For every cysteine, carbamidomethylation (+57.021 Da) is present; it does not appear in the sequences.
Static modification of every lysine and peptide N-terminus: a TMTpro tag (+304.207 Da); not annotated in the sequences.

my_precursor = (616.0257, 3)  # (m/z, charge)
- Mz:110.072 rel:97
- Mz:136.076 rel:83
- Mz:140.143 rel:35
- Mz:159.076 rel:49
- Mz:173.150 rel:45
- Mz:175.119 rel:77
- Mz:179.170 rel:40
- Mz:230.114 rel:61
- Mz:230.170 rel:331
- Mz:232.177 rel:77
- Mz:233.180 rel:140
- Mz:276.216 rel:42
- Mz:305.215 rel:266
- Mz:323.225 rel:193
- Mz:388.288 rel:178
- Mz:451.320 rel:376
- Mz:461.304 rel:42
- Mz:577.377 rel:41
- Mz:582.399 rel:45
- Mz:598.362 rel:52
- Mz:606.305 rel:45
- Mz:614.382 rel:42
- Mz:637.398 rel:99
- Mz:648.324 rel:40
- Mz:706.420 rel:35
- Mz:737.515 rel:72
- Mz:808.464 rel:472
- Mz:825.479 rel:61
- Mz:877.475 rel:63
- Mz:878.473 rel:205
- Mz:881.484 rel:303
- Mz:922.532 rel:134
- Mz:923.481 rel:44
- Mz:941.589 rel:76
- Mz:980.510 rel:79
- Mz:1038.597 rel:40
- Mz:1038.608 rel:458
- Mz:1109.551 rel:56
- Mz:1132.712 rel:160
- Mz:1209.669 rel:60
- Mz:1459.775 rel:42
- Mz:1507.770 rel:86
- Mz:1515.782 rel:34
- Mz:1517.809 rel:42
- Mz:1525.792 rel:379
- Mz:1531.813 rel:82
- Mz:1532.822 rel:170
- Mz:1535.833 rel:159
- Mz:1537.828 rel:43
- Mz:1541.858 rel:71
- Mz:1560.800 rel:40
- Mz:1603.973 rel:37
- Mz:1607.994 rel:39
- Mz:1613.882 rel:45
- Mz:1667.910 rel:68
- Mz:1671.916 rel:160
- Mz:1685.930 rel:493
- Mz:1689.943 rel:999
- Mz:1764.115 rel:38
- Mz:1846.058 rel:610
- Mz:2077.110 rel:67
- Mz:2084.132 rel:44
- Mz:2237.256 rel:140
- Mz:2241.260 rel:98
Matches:
1. KEGDGNWK, probability 0.99
Modifications: only the fixed ones
Formula: C64[13C]21H135N15[15N]6O23
Theoretical neutral mass: 1845.0566 Da
Mass error: -0.7 ppm
Protein's organism: Python bivittatus
Peptide ends: one end was not made by the enzyme
Fragment ions:
ion	m/z
intact tag	305.215
y1	451.320
y2	637.398
b1	737.515
y4	808.464
y5	923.481
y6	980.510
b4	1038.608
y7	1109.551
b6	1209.669
precursor	1846.058

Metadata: The sample was prepared from Python bivittatus. The sample: material: heart ventricle tissue; mixed: pooled feeding timepoints (TMT multiplex). The protein sample was treated with trypsin for digestion. Instrument | Q Exactive HF-X. Where isotope peaks gave a fragment's charge, it was converted to its singly charged m/z.